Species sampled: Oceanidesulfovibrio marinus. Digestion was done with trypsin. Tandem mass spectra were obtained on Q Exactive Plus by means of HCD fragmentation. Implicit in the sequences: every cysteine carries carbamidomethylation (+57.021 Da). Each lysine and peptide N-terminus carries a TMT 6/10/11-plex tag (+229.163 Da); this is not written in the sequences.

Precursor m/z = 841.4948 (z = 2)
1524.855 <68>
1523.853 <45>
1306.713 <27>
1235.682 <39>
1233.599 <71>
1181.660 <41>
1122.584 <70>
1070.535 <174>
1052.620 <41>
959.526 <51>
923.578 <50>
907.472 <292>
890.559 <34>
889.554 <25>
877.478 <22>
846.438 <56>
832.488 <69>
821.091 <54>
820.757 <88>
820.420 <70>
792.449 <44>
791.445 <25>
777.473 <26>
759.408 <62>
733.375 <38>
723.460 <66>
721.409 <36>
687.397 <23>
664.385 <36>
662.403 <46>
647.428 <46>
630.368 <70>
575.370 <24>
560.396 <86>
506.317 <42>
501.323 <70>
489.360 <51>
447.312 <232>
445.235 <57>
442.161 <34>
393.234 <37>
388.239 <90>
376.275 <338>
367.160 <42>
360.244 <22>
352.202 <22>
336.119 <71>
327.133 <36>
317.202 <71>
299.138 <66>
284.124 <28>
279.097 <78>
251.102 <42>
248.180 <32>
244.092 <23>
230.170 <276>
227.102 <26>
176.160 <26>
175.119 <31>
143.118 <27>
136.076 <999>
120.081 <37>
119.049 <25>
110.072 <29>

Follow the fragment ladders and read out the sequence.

Charge 2+ and m/z 841.4948 put the neutral mass of the precursor at 1680.975 Da.

Take water plus a proton (19.018) as the start and read the y series from the C-terminus:
y1 376.275: +357.257 = K(+229.16)
y2 447.312: +71.037 = A
y3 560.396: +113.084 = L/I
y4 723.460: +163.064 = Y
y6 923.578: +200.118 = possibly L/I + S, or T + V
y7 1052.620: +129.042 = E
y8 1181.660: +129.040 = E
Final y -> MH+: 500.32 = residues not identified by this step

Take a proton (1.007) as the start and read the b series from the N-terminus:
b1 317.202: +316.195 = S with the terminal +229.16
b2 388.239: +71.037 = A
b3 501.323: +113.084 = L/I
b4 630.368: +129.045 = E
b5 759.408: +129.040 = E
b6 846.438: +87.030 = S
b7 959.526: +113.088 = L/I
b8 1122.584: +163.058 = Y
b9 1235.682: +113.098 = L/I
b10 1306.713: +71.031 = A
Mass difference, last b ion to MH+ minus H2O: 357.26 = K(+229.16)

For the matched peptide, SALEESLYLAK, the calculated mass is 1680.970 Da. Note that the steps do not separate L from I.

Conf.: 99%
Assignments: immonium Y 136.076; y1 376.275; whole tag 230.170; y2 447.312; b2 388.239; y3 560.396; b1 317.202; b8 1122.584; b3 501.323; b4 630.368; precursor-H2O²⁺ 832.488; y4 723.460; b5 759.408; b6 846.438; b7 959.526; y6 923.578; y7 1052.620; y8 1181.660; b9 1235.682; b10 1306.713; a2 360.244